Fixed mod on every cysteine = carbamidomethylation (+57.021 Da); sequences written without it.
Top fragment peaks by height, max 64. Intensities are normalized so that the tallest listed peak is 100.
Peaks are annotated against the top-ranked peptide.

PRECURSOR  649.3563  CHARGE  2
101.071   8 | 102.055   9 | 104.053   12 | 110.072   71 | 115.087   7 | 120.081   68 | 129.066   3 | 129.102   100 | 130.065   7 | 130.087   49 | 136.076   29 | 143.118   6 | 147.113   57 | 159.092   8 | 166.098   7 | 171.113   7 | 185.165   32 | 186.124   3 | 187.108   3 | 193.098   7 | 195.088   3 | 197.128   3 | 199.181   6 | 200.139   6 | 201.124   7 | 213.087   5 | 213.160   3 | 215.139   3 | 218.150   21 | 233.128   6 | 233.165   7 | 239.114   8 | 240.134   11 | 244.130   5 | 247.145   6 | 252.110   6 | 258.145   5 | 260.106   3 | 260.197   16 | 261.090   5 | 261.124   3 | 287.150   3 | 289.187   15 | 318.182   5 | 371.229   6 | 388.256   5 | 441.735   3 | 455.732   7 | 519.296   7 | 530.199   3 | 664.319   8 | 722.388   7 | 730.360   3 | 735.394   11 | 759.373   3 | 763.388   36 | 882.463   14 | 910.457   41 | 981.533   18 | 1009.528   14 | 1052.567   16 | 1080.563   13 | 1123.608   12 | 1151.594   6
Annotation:
129.102 → y1-H2O
120.081 → Imm-F
147.113 → y1
130.087 → y1-NH3
910.457 → b7
763.388 → b6
218.150 → y2
981.533 → a8
1052.567 → a9
289.187 → y3
882.463 → a7
1009.528 → b8
1080.563 → b9
1123.608 → a10
735.394 → a6
159.092 → Imm-W
664.319 → b5
201.124 → y2-NH3
455.732 → b7(2+)
171.113 → int(VA)
143.118 → int(VA-CO)
1151.594 → b10
371.229 → y4-NH3
247.145 → int(VF)
200.139 → y2-H2O
388.256 → y4
318.182 → int(FVA)
287.150 → b2-NH3
Top hit: FRSSWVFVAAK, probability 99%
Theoretical neutral mass: 1296.6979 Da | Error: +0.1 ppm | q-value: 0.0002 | Source protein: Protein FAM3B (Fam3b, Q9D309) | Position in protein: 184-194 | Species: Mus musculus

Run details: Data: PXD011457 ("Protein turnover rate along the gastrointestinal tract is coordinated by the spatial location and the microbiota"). Sample: Mus musculus. Proteins were digested with trypsin. Fragmentation = HCD.